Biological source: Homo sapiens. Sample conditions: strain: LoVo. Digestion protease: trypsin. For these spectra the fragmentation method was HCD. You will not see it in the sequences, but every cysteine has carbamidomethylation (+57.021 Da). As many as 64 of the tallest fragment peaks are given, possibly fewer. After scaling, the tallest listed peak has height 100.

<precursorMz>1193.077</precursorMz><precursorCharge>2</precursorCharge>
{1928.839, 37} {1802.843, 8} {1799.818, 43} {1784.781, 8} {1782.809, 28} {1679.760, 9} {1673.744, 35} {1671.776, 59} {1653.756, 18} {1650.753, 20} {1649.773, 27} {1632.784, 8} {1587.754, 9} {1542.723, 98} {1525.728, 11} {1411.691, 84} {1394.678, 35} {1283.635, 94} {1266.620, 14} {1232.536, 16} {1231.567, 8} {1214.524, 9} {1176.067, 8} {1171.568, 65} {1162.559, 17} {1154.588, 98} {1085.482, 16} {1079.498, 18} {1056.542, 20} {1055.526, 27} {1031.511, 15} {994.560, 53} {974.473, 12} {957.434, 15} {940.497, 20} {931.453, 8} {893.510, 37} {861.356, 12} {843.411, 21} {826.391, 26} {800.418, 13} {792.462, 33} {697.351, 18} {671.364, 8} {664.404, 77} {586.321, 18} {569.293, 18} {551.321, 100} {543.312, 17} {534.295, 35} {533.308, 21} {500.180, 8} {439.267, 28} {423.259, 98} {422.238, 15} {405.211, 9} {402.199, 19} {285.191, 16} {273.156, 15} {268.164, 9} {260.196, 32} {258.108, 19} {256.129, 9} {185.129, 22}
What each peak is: y4 = 551.321, y12 = 1542.723, y3 = 423.259, y9 = 1154.588, y10 = 1283.635, y11 = 1411.691, y5 = 664.404, y13 = 1671.776, y8 = 994.560, y14 = 1799.818, y7 = 893.510, y11-NH3 = 1394.678, y4-NH3 = 534.295, y6 = 792.462, y2 = 260.196, y14-NH3 = 1782.809, b4-H2O = 439.267, b7-NH3 = 826.391, b2 = 185.129, b7 = 843.411, y4-H2O = 533.308, int. EQ = 258.108, int. TK[Carbamyl]E = 402.199, b5-NH3 = 569.293, y13-H2O = 1653.756, b5 = 586.321, b6-NH3 = 697.351, b9-NH3 = 1085.482, int. TK[Carbamyl] = 273.156, b8-NH3 = 957.434, y10-NH3 = 1266.620, b8 = 974.473, int. IQY = 405.211, b3-H2O = 268.164, b10-NH3 = 1214.524, b10 = 1231.567
Top hit: LATK[Carbamyl]EQEMQECTTQIQYLK
Match probability: 55%
Alternative assignments: [Carbamyl]-LATKEQEMQECTTQIQYLK [40%]
Protein match: Pre-mRNA-splicing regulator WTAP (WTAP, Q15007); Protein positions: 80-98; Taxon: Homo sapiens